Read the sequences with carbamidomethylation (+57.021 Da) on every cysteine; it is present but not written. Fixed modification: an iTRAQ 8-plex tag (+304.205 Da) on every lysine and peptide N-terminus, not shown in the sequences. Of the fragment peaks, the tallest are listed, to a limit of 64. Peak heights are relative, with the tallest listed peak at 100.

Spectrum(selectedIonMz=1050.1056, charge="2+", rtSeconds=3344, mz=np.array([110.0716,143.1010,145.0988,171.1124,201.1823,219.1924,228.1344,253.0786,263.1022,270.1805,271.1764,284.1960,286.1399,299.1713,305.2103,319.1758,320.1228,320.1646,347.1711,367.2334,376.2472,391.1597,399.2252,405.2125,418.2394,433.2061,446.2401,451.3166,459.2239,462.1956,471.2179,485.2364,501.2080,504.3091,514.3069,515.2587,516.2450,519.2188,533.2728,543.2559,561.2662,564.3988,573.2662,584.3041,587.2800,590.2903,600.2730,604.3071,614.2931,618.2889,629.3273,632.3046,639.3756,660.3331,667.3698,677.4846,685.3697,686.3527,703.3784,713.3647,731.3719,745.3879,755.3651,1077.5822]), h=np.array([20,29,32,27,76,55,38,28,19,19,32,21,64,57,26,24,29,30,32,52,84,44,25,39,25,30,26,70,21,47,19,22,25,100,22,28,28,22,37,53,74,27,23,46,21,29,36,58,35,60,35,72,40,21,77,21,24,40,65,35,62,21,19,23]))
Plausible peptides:
* AQYPIAEMVDILK (99%)
Mods: only the fixed ones
Chemical formula: C82[13C]14H159N21[15N]2O26S
Error: +0.4 ppm
Precursor neutral mass: 2098.197 Da
Stretches of unproven order: P4-E7, M8-D10
Annotation: 305.2103 (tag ion), 376.2472 (b1), 451.3166 (y1), 504.3091 (b2), 564.3988 (y2), 639.3756 (a3), 667.3698 (b3), 677.4846 (y3), 1077.5822 (b7)

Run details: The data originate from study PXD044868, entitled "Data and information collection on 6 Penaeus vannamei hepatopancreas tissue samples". The analysed material came from Penaeus vannamei. Experimental condition: material: hepatopancreas; treatment: white spot syndrome virus infection; time: 12 h post infection. Digestion enzyme: trypsin. Spectra from Q Exactive HF.